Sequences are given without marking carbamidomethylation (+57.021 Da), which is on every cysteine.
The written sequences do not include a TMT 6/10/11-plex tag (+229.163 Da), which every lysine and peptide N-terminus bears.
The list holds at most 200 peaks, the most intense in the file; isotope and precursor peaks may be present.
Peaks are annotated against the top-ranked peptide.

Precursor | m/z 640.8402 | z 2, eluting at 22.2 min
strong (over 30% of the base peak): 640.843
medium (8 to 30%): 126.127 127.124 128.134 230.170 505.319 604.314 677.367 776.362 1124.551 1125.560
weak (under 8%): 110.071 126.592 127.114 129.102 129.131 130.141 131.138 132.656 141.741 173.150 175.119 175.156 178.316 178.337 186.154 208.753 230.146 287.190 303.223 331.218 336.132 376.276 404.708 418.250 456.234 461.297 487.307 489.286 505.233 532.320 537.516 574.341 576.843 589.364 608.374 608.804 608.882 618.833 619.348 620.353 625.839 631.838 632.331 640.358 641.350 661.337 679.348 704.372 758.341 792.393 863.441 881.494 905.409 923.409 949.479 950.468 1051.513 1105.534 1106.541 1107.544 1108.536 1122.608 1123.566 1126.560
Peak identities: reporter = 126.127 | reporter = 127.124 | reporter = 128.134 | reporter = 129.131 | reporter = 130.141 | reporter = 131.138 | whole tag = 230.170 | a(1) = 303.223 | b(1) = 331.218 | y(1) = 376.276 | b(2) = 418.250 | a(3) = 461.297 | y(2)-18 = 487.307 | b(3) = 489.286 | y(2) = 505.319 | b(4) = 604.314 | y(3) = 620.353 | prec-18^2 = 631.838 | prec-17^2 = 632.331 | prec^2 = 640.843 | prec^2+i = 641.350 | b(5) = 661.337 | y(4) = 677.367 | b(6) = 776.362 | y(5) = 792.393 | b(7) = 905.409 | y(7) = 950.468
Assignment: TSADGN[+0.9840]EK - secure, 99%
Elemental formula: C47[13C]8H91N11[15N]2O21; Precursor mass error: -0.2 ppm; Explained intensity: 76%; From protein: 14-3-3 protein gamma (YWHAG, P61981); Position in protein: 70-77; Residues whose order the peaks leave open: none

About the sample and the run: Sampled organism(s): Homo sapiens. Conditions of this sample: material: cultured cells. Cleavage enzyme: trypsin. MS/MS on Orbitrap Fusion Lumos, fragmentation by HCD.